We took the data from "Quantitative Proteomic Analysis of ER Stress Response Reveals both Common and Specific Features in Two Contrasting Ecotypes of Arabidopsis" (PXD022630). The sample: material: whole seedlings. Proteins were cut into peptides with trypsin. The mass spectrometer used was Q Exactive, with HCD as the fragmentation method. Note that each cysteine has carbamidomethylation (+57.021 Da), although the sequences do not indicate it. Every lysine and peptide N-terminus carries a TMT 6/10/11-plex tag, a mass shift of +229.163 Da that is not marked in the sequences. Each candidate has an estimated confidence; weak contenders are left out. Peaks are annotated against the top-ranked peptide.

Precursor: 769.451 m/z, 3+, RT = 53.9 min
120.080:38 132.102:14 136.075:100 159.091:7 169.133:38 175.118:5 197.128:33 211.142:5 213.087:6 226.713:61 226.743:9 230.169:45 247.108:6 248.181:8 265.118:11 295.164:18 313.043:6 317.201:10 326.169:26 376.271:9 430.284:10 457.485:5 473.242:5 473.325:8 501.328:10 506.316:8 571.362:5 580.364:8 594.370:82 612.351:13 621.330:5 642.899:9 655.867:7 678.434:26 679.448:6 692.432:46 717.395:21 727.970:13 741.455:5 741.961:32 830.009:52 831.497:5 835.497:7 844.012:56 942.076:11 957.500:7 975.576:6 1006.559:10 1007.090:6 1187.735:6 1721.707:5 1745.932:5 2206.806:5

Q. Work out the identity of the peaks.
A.
y1 +L 132.10
y2 +Y 295.16
b1 +S 317.20
b2 +L 430.28
b3 +A 501.33
b5 +SE 717.40
b7 +IK 1187.74
b7++ 594.37
b8++ +P 642.90
b9++ +V 692.43
b10++ +V 741.96
b12++ +GF 844.01
b14++ +PV 942.08
b12-NH3++ 835.50
a3 473.33
internal PV-CO 169.13
internal PV 197.13
internal PVE 326.17
internal FPVE 473.24
Imm-F 120.08
Imm-Y 136.08
whole tag 230.17

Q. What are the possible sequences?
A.
- SLASEIKPVVGFPVEYL, 0.99

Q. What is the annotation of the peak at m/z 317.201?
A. The peak at m/z 317.201 belongs to b1, i.e. the first residue (S), charge 1+.